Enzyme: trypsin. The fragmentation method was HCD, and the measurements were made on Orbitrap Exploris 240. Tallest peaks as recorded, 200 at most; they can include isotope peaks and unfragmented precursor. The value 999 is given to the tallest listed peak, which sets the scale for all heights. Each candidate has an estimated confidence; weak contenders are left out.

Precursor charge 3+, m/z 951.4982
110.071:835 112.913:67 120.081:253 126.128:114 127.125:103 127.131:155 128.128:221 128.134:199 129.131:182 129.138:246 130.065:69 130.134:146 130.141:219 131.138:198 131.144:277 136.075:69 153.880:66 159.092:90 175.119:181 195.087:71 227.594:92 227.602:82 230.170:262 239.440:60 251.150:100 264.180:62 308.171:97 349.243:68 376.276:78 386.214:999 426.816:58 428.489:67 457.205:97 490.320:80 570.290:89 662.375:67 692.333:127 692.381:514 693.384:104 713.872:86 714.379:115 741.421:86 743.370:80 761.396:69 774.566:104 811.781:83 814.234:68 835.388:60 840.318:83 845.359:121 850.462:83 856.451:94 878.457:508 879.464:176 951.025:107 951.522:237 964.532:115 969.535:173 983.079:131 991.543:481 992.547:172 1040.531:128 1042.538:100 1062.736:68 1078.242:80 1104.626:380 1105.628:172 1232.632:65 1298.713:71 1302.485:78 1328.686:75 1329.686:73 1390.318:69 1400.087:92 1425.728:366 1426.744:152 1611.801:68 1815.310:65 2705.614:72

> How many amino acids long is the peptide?
22 residues in total.

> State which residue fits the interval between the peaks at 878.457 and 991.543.
A gap of 113.086 fits leucine or isoleucine (L/I), residue mass 113.084.

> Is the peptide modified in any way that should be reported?
Modified: yes (a TMT 6/10/11-plex tag on the N-terminus).

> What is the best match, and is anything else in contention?
(+229.16)-FLSDWILHGEPPFDLIELDPNR
Assignment confidence: 0.99

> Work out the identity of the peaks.
175.119 is y1; 386.214 is y3; 743.370 is y6; 856.451 is y7; 969.535 is y8; 1328.686 is y11; 1425.728 is y12; 1611.801 is y14; 490.320 is b2; 692.381 is b4; 878.457 is b5; 991.543 is b6; 1104.626 is b7; 1298.713 is b9; 714.379 is b10(2+); 349.243 is a1; 850.462 is a5; 1426.744 is prec(2+); 195.087 is internal-HG; 251.150 is internal-LH; 308.171 is internal-LHG; 457.205 is internal-PPFD; 570.290 is internal-PPFDL; 110.071 is imm. H; 120.081 is imm. F; 159.092 is imm. W; 230.170 is intact tag; 126.128 is tag reporter; 127.125 is tag reporter; 127.131 is tag reporter; 128.128 is tag reporter; 128.134 is tag reporter; 129.131 is tag reporter; 129.138 is tag reporter; 130.134 is tag reporter; 130.141 is tag reporter; 131.138 is tag reporter; 131.144 is tag reporter; 693.384 is b4 M+1; 879.464 is b5 M+1; 992.547 is b6 M+1; 1105.628 is b7 M+1; 1329.686 is y11 M+1

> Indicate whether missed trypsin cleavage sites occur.
No missed cleavages.

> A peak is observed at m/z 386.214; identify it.
That peak, m/z 386.214, is y3: the last 3 residues (PNR), charge 1+.

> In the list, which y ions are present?
y1, y3, y6, y7, y8, y11, y12 and y14.

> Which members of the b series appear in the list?
b2, b4, b5, b6, b7, b9 and b10.